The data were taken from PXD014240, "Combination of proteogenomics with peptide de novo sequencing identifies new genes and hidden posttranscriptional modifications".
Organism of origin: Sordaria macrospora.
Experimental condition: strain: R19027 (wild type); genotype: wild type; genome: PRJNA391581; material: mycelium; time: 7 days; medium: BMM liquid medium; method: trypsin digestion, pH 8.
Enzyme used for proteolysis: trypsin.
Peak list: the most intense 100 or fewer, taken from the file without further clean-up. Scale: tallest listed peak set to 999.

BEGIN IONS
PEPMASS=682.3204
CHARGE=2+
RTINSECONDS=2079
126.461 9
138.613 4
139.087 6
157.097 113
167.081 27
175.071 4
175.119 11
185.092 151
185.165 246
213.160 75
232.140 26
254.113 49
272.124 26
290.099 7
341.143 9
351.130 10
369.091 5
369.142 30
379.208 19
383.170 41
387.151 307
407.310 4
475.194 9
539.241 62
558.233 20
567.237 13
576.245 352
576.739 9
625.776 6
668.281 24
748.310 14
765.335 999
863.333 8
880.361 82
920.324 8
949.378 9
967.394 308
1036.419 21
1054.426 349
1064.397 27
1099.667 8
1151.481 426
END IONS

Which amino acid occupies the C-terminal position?
Arginine, i.e. R.

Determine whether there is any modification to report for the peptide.
Yes. On the peptide: carbamidomethylation on C9.

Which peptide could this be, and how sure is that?
IVPSSDPEC[Carbamidomethyl]FGR
Conf.: high, 99%

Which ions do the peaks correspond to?
157.097 = internal PS-CO | 167.081 = internal PS-H2O | 175.071 = internal SS | 175.119 = y1 | 185.092 = internal PS | 185.165 = a2 | 213.160 = b2 | 232.140 = y2 | 254.113 = internal PSS-H2O | 272.124 = internal PSS | 290.099 = internal SSD | 379.208 = y3 | 383.170 = y6 2+ | 387.151 = internal PSSD | 475.194 = y8-H2O 2+ | 539.241 = y4 | 567.237 = y10-H2O 2+ | 576.245 = y10 2+ | 625.776 = y11 2+ | 668.281 = y5 | 748.310 = y6-NH3 | 765.335 = y6 | 863.333 = y7-NH3 | 880.361 = y7 | 949.378 = y8-H2O | 967.394 = y8 | 1036.419 = y9-H2O | 1054.426 = y9 | 1151.481 = y10

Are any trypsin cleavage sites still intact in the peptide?
The peptide contains none.

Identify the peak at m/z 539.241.
What appears at m/z 539.241 is y4, namely the last 4 residues (CFGR), charge 1+.

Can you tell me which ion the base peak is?
Assignment for m/z 765.335: y6, i.e. the last 6 residues (PECFGR), charge 1+.

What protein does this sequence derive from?
glycerol kinase (SMACR_07929, A0A8S8ZG66), residues 284 to 295.